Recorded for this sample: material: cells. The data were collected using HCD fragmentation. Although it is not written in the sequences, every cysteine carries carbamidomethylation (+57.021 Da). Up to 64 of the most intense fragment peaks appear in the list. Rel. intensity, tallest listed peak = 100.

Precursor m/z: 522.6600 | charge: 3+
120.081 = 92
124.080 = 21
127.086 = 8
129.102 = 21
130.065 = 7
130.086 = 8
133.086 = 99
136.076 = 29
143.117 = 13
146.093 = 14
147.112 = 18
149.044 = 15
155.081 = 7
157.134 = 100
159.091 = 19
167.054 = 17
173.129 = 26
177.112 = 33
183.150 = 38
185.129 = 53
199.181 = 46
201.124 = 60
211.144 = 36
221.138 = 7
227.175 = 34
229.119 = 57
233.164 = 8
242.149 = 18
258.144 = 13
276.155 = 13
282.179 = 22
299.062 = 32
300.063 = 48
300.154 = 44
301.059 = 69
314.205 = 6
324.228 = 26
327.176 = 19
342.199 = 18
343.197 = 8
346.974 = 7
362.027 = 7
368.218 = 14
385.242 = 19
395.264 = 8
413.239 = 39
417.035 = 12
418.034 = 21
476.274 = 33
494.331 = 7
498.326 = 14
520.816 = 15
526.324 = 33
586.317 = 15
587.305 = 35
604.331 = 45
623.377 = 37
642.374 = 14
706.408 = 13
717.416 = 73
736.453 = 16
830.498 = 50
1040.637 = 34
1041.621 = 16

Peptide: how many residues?
Number of residues: 14.

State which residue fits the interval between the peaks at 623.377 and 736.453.
The separation is 113.076, consistent with leucine or isoleucine (L/I) at residue mass 113.084.

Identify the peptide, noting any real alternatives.
ALDLLPLLIQTVEK - 99%

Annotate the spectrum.
y1-H2O 129.102 | y1-NH3 130.086 | y1 147.112 | a2 157.134 | b2 185.129 | y2-H2O 258.144 | y2 276.155 | b3 300.154 | internal LLP 324.228 | internal IQT 343.197 | a4 385.242 | b4 413.239 | y4 476.274 | a5 498.326 | y9++ 520.816 | b5 526.324 | y5-H2O 586.317 | y5-NH3 587.305 | y5 604.331 | b6 623.377 | y6 717.416 | b7 736.453 | y7 830.498 | y9 1040.637

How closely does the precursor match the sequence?
Theoretical m/z 522.6553; mass error +9.0 ppm.

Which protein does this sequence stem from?
Stalled ribosome sensor GCN1 (GCN1, Q92616), residues 462 to 475.

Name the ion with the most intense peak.
m/z 157.134 corresponds to a2, i.e. the first 2 residues (AL), charge 1+, minus CO.